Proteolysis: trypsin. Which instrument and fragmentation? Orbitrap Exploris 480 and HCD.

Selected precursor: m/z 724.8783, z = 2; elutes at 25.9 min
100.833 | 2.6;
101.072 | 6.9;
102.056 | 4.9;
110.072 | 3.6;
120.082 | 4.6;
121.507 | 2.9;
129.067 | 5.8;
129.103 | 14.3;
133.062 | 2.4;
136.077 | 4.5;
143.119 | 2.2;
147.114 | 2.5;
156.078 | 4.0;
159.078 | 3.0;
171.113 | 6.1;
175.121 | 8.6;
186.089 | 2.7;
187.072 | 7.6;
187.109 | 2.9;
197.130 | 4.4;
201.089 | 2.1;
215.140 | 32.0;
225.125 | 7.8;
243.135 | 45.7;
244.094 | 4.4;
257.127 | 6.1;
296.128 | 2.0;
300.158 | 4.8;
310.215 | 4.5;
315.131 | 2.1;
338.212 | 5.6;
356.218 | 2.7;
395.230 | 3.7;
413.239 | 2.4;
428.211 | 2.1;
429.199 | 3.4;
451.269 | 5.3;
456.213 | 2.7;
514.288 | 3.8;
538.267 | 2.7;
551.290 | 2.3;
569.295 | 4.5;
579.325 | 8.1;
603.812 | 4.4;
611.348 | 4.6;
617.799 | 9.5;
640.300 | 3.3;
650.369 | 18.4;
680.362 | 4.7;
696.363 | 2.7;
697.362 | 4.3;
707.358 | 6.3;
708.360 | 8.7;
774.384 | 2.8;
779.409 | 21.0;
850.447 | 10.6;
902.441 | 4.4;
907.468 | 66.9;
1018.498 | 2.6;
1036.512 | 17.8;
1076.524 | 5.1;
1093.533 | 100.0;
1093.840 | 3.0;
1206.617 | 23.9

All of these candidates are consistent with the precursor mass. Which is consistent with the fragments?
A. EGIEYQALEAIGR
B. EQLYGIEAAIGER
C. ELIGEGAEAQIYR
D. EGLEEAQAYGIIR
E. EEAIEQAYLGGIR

Best fit: C

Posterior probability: 99%
Ions assigned:
101.07	immonium Q
102.06	a(1)
129.07	int. GA
136.08	immonium Y
143.12	int. IG-CO
159.08	int. GE-CO
171.11	int. IG
175.12	y(1)
187.07	int. GE
201.09	int. AE
215.14	a(2)
225.13	b(2)-H2O
243.14	b(2)
244.09	int. GEG
300.16	int. IGE
315.13	int. GEGA
338.21	b(3)-H2O
356.22	b(3)
395.23	b(4)-H2O
413.24	b(4)
451.27	y(3)
538.27	y(10)-H2O^2
579.33	y(4)
603.81	y(11)^2
650.37	y(5)
779.41	y(6)
850.45	y(7)
907.47	y(8)
1018.50	y(9)-H2O
1036.51	y(9)
1093.53	y(10)
1206.62	y(11)